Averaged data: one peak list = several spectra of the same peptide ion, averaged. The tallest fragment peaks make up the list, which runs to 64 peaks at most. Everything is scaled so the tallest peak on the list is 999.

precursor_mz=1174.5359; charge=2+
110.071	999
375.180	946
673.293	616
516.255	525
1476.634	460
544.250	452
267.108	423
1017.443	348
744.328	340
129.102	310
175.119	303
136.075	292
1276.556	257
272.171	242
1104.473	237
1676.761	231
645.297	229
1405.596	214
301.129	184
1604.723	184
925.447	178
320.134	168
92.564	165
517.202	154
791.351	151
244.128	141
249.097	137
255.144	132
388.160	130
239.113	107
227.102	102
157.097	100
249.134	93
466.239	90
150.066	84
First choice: GVSYHEAKAETASPEVMADCPR (very high)
Elemental formula: C98H154N28O35S2
Bond coverage: 14 of 21
Taxon: Escherichia coli
Identified fragments: 110.071 is imm. H, 129.102 is a2, 136.075 is imm. Y, 157.097 is b2, 175.119 is y1, 227.102 is internal PE, 239.113 is internal HE-28, 244.128 is b3, 249.097 is internal HE-18, 255.144 is y2-17, 267.108 is internal HE, 272.171 is y2, 301.129 is internal YH, 375.180 is y3, 388.160 is internal SYH, 466.239 is internal HEAK, 516.255 is a5, 517.202 is internal SYHE, 544.250 is b5, 645.297 is a6, 673.293 is b6, 744.328 is b7, 791.351 is y7, 925.447 is b9-18, 1017.443 is y9, 1104.473 is y10, 1276.556 is y12, 1405.596 is y13, 1476.634 is y14, 1604.723 is y15

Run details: The sample was taken from Escherichia coli. The technique used to fragment the peptides was HCD.